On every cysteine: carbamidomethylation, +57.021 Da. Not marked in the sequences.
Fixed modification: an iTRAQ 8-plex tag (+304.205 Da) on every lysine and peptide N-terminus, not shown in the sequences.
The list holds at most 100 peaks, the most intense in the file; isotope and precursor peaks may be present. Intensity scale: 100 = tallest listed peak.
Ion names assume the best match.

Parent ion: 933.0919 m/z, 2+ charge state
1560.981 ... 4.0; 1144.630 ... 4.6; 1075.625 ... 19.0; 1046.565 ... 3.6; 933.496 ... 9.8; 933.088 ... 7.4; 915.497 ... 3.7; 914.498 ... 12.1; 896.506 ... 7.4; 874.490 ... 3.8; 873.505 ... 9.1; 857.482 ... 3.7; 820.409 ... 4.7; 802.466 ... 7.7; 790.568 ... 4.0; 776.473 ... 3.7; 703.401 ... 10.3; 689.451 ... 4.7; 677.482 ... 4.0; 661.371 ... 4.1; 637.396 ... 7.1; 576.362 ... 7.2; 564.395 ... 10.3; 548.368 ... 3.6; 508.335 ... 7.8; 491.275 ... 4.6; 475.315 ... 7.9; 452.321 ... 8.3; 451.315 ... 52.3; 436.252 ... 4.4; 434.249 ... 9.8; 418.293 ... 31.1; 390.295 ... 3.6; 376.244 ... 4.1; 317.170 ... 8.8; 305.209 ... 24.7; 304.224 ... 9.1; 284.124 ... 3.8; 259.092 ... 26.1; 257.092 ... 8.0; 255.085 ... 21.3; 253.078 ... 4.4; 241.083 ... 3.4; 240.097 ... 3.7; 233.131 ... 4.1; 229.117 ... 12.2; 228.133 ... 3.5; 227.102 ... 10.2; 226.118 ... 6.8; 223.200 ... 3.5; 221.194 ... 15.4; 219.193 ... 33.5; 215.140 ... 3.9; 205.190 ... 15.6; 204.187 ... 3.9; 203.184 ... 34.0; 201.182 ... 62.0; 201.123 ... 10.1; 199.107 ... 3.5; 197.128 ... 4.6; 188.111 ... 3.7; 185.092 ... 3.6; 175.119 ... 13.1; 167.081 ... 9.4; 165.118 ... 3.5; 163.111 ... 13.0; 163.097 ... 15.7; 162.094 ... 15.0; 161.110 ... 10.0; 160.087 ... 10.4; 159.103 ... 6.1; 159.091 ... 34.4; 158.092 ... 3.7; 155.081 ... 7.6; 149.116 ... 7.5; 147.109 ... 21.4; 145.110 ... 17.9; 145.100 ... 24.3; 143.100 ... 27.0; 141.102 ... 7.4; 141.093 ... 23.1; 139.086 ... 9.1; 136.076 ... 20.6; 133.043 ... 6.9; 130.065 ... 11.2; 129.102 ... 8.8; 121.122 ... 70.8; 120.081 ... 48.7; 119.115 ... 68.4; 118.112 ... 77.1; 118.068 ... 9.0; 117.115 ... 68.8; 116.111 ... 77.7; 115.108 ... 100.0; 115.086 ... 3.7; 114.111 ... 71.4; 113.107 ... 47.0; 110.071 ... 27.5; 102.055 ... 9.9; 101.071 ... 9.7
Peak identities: 451.315 -> y_1+ +K | 564.395 -> y_2+ +I | 677.482 -> y_3+ +L | 790.568 -> y_4+ +I | 418.293 -> b_1+ +L | 475.315 -> b_2+ +G | 576.362 -> b_3+ +T | 689.451 -> b_4+ +L | 776.473 -> b_5+ +S | 1075.625 -> b_8+ +ALD | 390.295 -> a_1+ | 548.368 -> a_3+ | 933.088 -> p++ | 305.209 -> whole tag | 113.107 -> reporter ion | 114.111 -> reporter ion | 115.108 -> reporter ion | 116.111 -> reporter ion | 117.115 -> reporter ion | 118.112 -> reporter ion | 119.115 -> reporter ion | 121.122 -> reporter ion | 452.321 -> y_1+ iso1
Top candidate: LGTLSALDILIK
P(correct): 90%
Other candidates: n/a
Theoretical neutral mass: 1864.1859 Da
Precursor mass error: -8.9 ppm
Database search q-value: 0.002
Protein match: Cullin-associated NEDD8-dissociated protein 1 (CAND1, Q86VP6)
Position in protein: 668-679
Protein's organism: Homo sapiens
Neutral mass: 1864.169 Da

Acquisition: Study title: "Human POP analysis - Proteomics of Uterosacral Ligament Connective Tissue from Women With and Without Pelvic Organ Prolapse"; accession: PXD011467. Sample origin: Homo sapiens. Conditions of this sample: material: uterosacral ligament connective tissue. The proteins had been digested by trypsin. These spectra were measured on Q Exactive.